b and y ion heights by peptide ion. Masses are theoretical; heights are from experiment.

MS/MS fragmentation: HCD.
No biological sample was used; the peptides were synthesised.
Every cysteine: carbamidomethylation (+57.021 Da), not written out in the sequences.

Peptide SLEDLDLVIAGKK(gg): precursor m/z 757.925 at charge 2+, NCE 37
201.123	919	b2
261.156	320	y1
330.166	120	b3
389.251	380	y2
445.193	270	b4
446.272	749	y3
517.309	999	y4
558.277	140	b5
630.393	809	y5
673.304	130	b6
729.462	559	y6
842.546	390	y7
957.573	549	y8
1070.657	130	y9
1185.684	190	y10
1314.726	130	y11

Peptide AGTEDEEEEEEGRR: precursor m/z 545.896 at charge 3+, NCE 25
129.066	90	b2
175.119	10	y1
194.624	10	y3(2+)
230.114	80	b3
259.146	10	y4(2+)
323.667	20	y5(2+)
359.156	20	b4
388.188	40	y6(2+)
452.710	50	y7(2+)
474.183	10	b5
517.231	130	y8(2+)
581.752	210	y9(2+)
639.266	999	y10(2+)
703.787	789	y11(2+)
754.311	519	y12(2+)
782.822	579	y13(2+)

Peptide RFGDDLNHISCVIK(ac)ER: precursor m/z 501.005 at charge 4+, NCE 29
175.119	80	y1
237.637	40	y3(2+)
294.179	60	y4(2+)
304.162	140	y2
474.267	999	y3
476.225	30	b4
478.223	320	b8(2+)
534.765	290	b9(2+)
578.281	380	b10(2+)
587.351	609	y4
591.252	90	b5
658.296	440	b11(2+)
686.420	50	y5
707.830	160	b12(2+)
764.372	30	b13(2+)
818.379	80	b7
955.438	60	b8

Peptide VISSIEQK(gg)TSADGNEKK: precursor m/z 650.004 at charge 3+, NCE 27
147.113	10	y1
213.160	110	b2
275.208	20	y2
300.192	10	b3
575.315	50	y5
596.302	10	y10(2+)
660.331	40	y11(2+)
690.342	20	y6
724.852	70	y12(2+)
761.379	20	y7
781.394	60	y13(2+)
824.910	80	y14(2+)
848.411	50	y8
868.427	999	y15(2+)
924.969	90	y16(2+)
949.458	60	y9
1191.596	20	y10
1319.655	10	y11

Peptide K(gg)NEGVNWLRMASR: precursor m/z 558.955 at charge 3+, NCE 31
175.119	40	y1
262.151	10	y2
333.188	10	y3
357.188	50	b2
367.211	20	y6(2+)
460.250	30	y7(2+)
464.229	20	y4
486.231	50	b3
517.272	100	y8(2+)
528.267	40	b8(2+)
566.806	70	y9(2+)
595.317	649	y10(2+)
642.321	20	b5
659.838	999	y11(2+)
716.859	929	y12(2+)
750.872	20	b12(2+)
756.363	20	b6

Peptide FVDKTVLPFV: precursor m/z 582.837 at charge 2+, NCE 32
118.086	210	y1
247.144	190	b2
265.155	400	y2
362.207	899	y3
402.237	30	b7(2+)
450.763	70	b8(2+)
475.292	100	y4
490.266	100	b4
591.314	130	b5
690.382	280	b6
803.466	999	b7
900.519	40	b8
918.529	140	y8
1017.598	20	y9
1047.587	100	b9

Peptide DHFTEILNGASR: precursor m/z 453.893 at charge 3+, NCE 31
175.119	90	y1
252.630	20	y5(2+)
253.093	310	b2
262.151	120	y2
333.188	70	y3
390.210	460	y4
400.162	260	b3
501.209	120	b4
504.252	999	y5
617.337	200	y6
630.252	649	b5
743.336	400	b6
856.420	30	b7

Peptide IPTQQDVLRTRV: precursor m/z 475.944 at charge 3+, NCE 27
211.144	36	b2
372.248	91	y6(2+)
493.791	73	y8(2+)
557.820	182	y9(2+)
608.344	636	y10(2+)
656.870	999	y11(2+)

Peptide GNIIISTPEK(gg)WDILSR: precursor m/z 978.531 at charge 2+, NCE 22
172.072	40	b2
175.119	30	y1
262.151	100	y2
285.156	390	b3
375.235	130	y3
398.240	659	b4
488.319	70	y4
511.324	370	b5
598.356	130	b6
603.346	70	y5
629.333	80	y9(2+)
679.857	70	y10(2+)
699.404	160	b7
723.373	60	y11(2+)
779.915	210	y12(2+)
789.425	60	y6
836.457	230	y13(2+)
892.999	70	y14(2+)
1031.563	70	y7
1257.659	999	y9
1358.706	320	y10
1445.738	679	y11
1558.822	300	y12

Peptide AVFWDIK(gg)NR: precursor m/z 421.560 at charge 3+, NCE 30
171.113	210	b2
175.119	90	y1
289.162	190	y2
318.181	30	b3
322.696	30	y4(2+)
473.249	70	y6(2+)
531.300	360	y3
546.783	30	y7(2+)
644.384	300	y4
759.411	999	y5
945.490	180	y6

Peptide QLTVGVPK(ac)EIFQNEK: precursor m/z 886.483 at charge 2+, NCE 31
147.113	20	y1
242.150	160	b2
343.198	100	b3
390.198	60	y3
499.287	50	b5
518.257	70	y4
587.809	230	y9(2+)
598.356	30	b6
665.325	170	y5
778.409	90	y6
813.430	10	b14(2+)
907.452	80	y7
1077.557	40	y8
1174.610	999	y9
1273.679	60	y10
1330.700	240	y11
1429.769	60	y12
1530.816	90	y13

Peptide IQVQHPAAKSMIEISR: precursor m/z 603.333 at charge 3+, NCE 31
175.119	145	y1
242.150	550	b2
341.218	87	b3
375.235	101	y3
469.277	29	b4
482.268	29	y8(2+)
504.278	203	y4
517.787	29	y9(2+)
530.799	29	b10(2+)
553.305	29	y10(2+)
596.319	29	b11(2+)
601.832	565	y11(2+)
606.336	87	b5
617.362	261	y5
670.361	246	y12(2+)
734.390	188	y13(2+)
748.402	130	y6
774.426	43	b7
783.925	999	y14(2+)
835.434	376	y7
845.463	29	b8
847.954	261	y15(2+)
963.529	87	y8
1034.566	72	y9
1105.603	72	y10
1202.656	434	y11

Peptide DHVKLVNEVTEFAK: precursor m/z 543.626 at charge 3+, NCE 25
253.093	579	b2
346.708	158	b6(2+)
347.692	105	y6(2+)
352.162	210	b3
403.730	105	b7(2+)
468.251	683	b8(2+)
469.235	105	y8(2+)
517.785	579	b9(2+)
518.769	105	y9(2+)
568.309	105	b10(2+)
593.341	105	b5
595.309	999	y5
639.359	210	y11(2+)
688.893	631	y12(2+)
692.409	158	b6
694.377	473	y6
823.420	210	y7
935.495	210	b8
937.463	158	y8

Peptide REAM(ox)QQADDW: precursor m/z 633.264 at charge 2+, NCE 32
205.097	831	y1
286.151	90	b2
316.645	258	b5(2+)
320.124	674	y2
357.188	146	b3
380.674	213	b6(2+)
416.193	101	b7(2+)
435.151	45	y3
473.706	22	b8(2+)
504.223	471	b4
506.188	45	y4
632.282	359	b5
634.247	22	y5
760.341	618	b6
831.378	427	b7
946.405	561	b8
1061.432	999	b9